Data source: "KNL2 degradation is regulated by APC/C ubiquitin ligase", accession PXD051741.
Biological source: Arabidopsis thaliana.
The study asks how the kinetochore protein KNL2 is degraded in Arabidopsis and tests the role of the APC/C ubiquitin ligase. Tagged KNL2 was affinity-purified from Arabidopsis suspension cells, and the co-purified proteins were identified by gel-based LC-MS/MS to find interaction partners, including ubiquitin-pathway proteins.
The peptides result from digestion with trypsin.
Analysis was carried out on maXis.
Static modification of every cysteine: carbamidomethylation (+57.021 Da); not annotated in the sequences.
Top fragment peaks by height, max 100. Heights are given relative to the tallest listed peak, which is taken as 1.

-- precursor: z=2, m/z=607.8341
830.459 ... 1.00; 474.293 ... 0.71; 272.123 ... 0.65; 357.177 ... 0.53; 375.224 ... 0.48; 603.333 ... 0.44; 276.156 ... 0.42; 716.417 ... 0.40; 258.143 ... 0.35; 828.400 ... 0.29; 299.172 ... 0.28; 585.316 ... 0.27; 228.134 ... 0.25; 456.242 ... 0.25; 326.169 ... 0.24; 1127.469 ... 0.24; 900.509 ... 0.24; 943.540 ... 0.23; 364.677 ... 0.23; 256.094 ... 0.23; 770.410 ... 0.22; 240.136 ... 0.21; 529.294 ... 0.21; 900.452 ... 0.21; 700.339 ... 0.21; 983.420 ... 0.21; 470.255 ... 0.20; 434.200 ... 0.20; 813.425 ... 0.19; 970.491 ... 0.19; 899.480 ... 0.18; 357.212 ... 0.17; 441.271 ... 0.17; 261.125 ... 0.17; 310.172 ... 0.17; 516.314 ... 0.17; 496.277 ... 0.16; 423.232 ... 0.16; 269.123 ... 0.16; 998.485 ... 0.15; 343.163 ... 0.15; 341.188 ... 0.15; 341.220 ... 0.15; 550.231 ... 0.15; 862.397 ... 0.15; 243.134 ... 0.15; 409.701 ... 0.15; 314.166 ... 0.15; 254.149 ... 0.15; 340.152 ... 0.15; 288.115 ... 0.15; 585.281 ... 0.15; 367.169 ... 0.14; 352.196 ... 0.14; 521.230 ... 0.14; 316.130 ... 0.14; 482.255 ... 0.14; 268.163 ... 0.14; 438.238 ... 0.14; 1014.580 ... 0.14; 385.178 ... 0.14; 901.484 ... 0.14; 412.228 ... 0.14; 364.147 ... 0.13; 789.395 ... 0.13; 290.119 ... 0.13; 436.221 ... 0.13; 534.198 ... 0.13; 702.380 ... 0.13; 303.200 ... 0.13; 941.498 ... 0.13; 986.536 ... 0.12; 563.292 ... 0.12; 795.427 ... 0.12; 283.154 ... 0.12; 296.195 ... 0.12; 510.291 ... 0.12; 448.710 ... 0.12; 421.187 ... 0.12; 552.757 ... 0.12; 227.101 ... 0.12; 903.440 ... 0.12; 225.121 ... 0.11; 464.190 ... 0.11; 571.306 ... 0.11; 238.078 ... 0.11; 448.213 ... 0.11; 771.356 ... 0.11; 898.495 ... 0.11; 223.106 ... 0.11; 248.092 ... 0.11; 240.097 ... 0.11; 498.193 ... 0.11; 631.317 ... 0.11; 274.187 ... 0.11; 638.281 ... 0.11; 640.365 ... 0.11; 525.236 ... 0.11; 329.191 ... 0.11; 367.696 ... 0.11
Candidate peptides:
1. AEALNLEVVEK (very strong)
Theoretical neutral mass: 1213.6554 Da; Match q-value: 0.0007; Protein match: Kinetochore protein NDC80 homolog (NDC80, Q9M1G5); Residues: 481-491; Observed mass: 1213.654 Da; Order not fixed by the main ion series: A1-E2, E10-K11
Annotated peaks: {"276.156": "y2 +EK", "375.224": "y3 +V", "474.293": "y4 +V", "603.333": "y5 +E", "716.417": "y6 +L", "830.459": "y7 +N", "943.540": "y8 +L", "1014.580": "y9 +A", "272.123": "b3 +AEA", "258.143": "y2-H2O", "357.212": "y3-H2O", "299.172": "internal ALN", "341.220": "internal LNL", "357.177": "internal NLE", "441.271": "internal LEVV", "456.242": "internal NLEV"}